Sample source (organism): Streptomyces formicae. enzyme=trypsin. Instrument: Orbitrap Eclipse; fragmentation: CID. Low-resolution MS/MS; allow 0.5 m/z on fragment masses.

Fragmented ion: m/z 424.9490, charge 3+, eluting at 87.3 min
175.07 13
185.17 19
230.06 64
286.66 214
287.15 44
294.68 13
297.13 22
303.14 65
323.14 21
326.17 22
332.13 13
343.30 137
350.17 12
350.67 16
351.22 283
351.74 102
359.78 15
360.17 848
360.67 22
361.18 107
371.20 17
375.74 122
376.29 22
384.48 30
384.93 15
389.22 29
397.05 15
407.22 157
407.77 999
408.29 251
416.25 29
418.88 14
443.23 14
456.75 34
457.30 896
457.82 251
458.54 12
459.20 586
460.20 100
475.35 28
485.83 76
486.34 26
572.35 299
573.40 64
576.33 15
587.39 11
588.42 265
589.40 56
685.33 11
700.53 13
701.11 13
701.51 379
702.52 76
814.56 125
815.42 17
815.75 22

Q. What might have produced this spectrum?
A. (+304.21)-GLLILVGQR - 0.99

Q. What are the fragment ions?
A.
230.06	y(4)^2
286.66	y(5)^2
303.14	y(2)
343.30	y(6)^2
351.22	b(4)^2
360.17	y(3)
407.77	b(5)^2
457.82	b(6)^2
459.20	y(4)
460.20	y(4)+i
475.35	b(2)
485.83	b(7)^2
572.35	y(5)
573.40	y(5)+i
588.42	b(3)
589.40	b(3)+i
701.51	b(4)
702.52	b(4)+i
814.56	b(5)
815.42	b(5)+i

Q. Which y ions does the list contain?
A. y2, y3, y4, y5 and y6.

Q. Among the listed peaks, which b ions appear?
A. b2, b3, b4, b5, b6 and b7.

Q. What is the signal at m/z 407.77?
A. mz=407.77; ion=b(5)^2; description=the first 5 residues (GLLIL), charge 2+

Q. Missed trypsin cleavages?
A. No missed cleavages.